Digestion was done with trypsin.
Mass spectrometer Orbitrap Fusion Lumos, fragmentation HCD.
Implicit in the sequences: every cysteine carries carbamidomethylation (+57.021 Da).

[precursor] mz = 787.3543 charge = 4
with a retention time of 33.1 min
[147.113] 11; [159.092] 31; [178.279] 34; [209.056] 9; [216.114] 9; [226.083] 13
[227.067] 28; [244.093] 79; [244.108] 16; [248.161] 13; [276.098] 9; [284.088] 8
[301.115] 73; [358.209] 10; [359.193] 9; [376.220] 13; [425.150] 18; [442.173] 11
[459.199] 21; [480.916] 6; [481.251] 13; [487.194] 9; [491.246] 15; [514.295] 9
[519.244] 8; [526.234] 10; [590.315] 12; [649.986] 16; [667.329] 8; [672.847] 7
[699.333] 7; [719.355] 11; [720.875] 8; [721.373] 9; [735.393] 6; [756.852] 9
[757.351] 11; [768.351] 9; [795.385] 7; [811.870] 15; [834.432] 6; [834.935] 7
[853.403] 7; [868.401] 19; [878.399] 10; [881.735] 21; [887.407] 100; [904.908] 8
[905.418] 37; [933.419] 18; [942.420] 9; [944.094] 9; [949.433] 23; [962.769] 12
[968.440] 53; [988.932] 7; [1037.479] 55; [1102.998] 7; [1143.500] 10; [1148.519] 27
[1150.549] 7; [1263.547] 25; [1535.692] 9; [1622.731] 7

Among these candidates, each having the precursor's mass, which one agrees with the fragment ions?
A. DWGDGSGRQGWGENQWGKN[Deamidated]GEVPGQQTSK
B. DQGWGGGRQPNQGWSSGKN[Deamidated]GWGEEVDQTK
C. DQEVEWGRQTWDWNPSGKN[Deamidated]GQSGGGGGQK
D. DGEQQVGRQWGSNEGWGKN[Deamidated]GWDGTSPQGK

Final answer: B, DQGWGGGRQPNQGWSSGKN[Deamidated]GWGEEVDQTK.

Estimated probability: 0.98
Peak annotations: y1 at 147.113, W immonium at 159.092, GW-CO internal at 216.114, b2-H2O at 226.083, b2-NH3 at 227.067, b2 at 244.093, GW internal at 244.108, y2 at 248.161, b3-NH3 at 284.088, b3 at 301.115, y3-H2O at 358.209, y3-NH3 at 359.193, y3 at 376.220, a4 at 459.199, b4 at 487.194, y4 at 491.246, y5 at 590.315, y6 at 719.355, y14^2+ at 768.351, y15^2+ at 811.870, y24^3+ at 868.401, y25^3+ at 887.407, y16^2+ at 904.908, y8 at 905.418, y17^2+ at 933.419, b9 at 942.420, y26^3+ at 949.433, y27^3+ at 968.440, y18-NH3^2+ at 988.932, y20^2+ at 1102.998, y10 at 1148.519, y11 at 1263.547, y14 at 1535.692, y15 at 1622.731